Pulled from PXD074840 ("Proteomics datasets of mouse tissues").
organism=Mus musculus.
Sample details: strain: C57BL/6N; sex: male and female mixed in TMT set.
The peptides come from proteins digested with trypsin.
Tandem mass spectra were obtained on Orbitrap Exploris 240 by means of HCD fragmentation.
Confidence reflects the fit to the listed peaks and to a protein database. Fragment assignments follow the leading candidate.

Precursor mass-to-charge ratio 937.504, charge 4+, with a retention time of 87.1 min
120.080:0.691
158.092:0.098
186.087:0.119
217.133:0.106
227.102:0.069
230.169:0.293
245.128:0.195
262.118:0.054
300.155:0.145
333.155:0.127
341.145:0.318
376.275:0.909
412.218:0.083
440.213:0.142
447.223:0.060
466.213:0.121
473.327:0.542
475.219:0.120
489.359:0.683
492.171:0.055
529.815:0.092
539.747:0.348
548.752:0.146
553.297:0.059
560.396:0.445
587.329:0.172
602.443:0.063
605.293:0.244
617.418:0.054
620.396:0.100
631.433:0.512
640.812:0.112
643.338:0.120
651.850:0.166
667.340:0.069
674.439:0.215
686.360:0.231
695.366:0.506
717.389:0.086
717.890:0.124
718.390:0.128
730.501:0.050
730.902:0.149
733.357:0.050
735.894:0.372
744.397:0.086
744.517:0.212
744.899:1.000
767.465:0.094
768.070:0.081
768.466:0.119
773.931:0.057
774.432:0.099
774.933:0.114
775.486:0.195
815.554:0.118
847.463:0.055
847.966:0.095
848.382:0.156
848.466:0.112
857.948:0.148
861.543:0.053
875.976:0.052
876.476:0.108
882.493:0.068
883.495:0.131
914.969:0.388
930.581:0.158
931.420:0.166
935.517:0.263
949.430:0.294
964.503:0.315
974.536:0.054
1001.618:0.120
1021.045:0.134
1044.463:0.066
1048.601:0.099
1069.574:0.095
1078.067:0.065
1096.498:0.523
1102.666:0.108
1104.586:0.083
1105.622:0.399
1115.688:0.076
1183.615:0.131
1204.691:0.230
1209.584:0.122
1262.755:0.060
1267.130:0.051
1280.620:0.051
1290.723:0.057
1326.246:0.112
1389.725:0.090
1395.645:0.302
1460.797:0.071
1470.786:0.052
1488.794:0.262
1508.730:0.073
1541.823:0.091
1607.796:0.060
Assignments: 376.275: y1 | 489.359: y2 | 560.396: y3 | 631.433: y4 | 744.517: y5 | 815.554: y6 | 930.581: y7 | 1001.618: y8 | 1102.666: y9 | 529.815: b6²⁺ | 587.329: b7²⁺ | 651.850: b8²⁺ | 1389.725: b9 | 695.366: b9²⁺ | 1488.794: b10 | 744.899: b10²⁺ | 857.948: b12²⁺ | 914.969: b13²⁺ | 964.503: b14²⁺ | 1021.045: b15²⁺ | 1078.067: b16²⁺ | 643.338: b8-NH3²⁺ | 686.360: b9-H2O²⁺ | 1470.786: b10-H2O | 735.894: b10-H2O²⁺ | 1460.797: a10 | 227.102: int(PE) | 262.118: int(NF) | 300.155: int(EAV) | 341.145: int(PEN) | 440.213: int(VPEN) | 492.171: int(NFDD) | 553.297: int(PENVL) | 667.340: int(PENVLN) | 120.080: imm. F | 230.169: tag ion
Likeliest peptide: (+229.16)-K(+229.16)EAVGDDESVPENVLNFDDLTADALAALK(+229.16) 99%
PTMs: a TMT 6/10/11-plex tag on the N-terminus, a TMT 6/10/11-plex tag on K1 and a TMT 6/10/11-plex tag on K29 | Formula: C156[13C]12H271N36[15N]3O56 | Calculated monoisotopic mass: 3745.9871 Da | Intensity explained: 52% | From protein: Serine--tRNA ligase, cytoplasmic (Sars1, P26638) | Residues: 71-99 | Organism: Mus musculus | Measured neutral mass: 3745.987 Da